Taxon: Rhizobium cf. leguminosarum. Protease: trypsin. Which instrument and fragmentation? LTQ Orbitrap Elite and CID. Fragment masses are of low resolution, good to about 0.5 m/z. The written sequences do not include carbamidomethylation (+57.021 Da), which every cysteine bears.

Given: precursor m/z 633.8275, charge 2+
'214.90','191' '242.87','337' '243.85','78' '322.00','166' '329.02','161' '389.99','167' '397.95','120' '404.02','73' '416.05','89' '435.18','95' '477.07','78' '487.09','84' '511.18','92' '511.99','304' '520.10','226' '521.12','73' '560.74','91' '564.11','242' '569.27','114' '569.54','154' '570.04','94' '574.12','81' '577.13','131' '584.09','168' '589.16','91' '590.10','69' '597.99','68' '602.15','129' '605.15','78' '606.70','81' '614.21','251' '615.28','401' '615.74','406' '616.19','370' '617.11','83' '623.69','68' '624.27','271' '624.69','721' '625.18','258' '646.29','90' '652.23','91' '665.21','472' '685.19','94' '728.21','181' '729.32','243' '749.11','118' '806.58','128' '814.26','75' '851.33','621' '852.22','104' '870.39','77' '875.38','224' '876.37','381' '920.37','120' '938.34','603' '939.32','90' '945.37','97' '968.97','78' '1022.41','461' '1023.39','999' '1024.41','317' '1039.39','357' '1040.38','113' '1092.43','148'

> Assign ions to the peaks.
  322.00 y2
  435.18 y3
  564.11 y4
  665.21 y5
  851.33 y6
  938.34 y7
  1039.39 y8
  520.10 y8++
  329.02 b4
  416.05 b5
  602.15 b6
  945.37 b9
  1092.43 b10
  920.37 y7-H2O
  1022.41 y8-NH3
  584.09 b6-H2O
  685.19 b7-H2O
  814.26 b8-H2O
  624.69 precursor-H2O++
  852.22 y6 isotope
  939.32 y7 isotope
  1040.38 y8 isotope

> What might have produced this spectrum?
#1 AGVTSWTELFR [very high]

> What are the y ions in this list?
y2, y3, y4, y5, y6, y7 and y8.

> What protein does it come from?
ABC transporter substrate-binding protein (GR204_12670, A0A6P0B6T6, Rhizobium leguminosarum), residues 235 to 245; it is shared, with other genes numbering 21.

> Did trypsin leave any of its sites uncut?
None present.